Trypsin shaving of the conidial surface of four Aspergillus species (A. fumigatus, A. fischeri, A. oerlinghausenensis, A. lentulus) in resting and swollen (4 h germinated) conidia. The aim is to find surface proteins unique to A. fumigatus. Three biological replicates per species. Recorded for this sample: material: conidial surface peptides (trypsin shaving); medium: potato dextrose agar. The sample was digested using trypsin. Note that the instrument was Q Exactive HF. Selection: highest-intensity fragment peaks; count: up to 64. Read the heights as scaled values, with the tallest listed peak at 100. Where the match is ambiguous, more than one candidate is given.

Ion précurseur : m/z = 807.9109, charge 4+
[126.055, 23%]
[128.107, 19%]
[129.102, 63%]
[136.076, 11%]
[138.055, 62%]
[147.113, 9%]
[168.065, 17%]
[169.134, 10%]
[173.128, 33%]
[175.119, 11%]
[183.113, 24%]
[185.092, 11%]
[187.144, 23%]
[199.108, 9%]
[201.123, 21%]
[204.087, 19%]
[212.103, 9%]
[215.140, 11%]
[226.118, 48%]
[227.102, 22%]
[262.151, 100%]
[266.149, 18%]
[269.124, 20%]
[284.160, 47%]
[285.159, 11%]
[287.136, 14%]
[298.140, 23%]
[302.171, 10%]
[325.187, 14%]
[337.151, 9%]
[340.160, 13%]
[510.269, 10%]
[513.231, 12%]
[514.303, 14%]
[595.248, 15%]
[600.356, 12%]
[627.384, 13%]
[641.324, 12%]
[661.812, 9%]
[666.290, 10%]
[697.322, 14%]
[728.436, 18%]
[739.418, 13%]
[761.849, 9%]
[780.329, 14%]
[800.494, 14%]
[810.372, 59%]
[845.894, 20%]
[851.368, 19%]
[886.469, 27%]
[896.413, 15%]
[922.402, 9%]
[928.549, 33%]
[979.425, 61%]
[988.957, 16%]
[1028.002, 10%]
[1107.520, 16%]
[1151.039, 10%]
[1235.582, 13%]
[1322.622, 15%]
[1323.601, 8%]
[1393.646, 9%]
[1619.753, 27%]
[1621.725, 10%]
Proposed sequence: VTTLGTKVQPQVGQTAPEASGAKGAANASMDSR
Reliability: confident, 99%
Modifications: none | Cleavages seen: 21 of 32 | Observed mass: 3227.614 Da
Explained peaks: 175.119: y(1); 262.151: y(2); 595.248: y(5); 666.290: y(6); 780.329: y(7); 851.368: y(8); 922.402: y(9); 979.425: y(10); 1107.520: y(11); 1235.582: y(13); 1322.622: y(14); 661.812: y(14)++; 1393.646: y(15); 697.322: y(15)++; 761.849: y(16)++; 1619.753: y(17); 810.372: y(17)++; 845.894: y(18)++; 896.413: y(19)++; 988.957: y(21)++; 1151.039: y(24)++; 201.123: b(2); 302.171: b(3); 800.494: b(8); 928.549: b(9); 183.113: b(2)-H2O; 284.160: b(3)-H2O; 173.128: a(2); 187.144: int. TL-CO; 199.108: int. PE-CO; 215.140: int. TL; 226.118: int. QP; 227.102: int. PE; 269.124: int. GQT-H2O; 287.136: int. GQT; 298.140: int. APE; 325.187: int. VQP; 510.269: int. PQVGQ; 513.231: int. PEASGA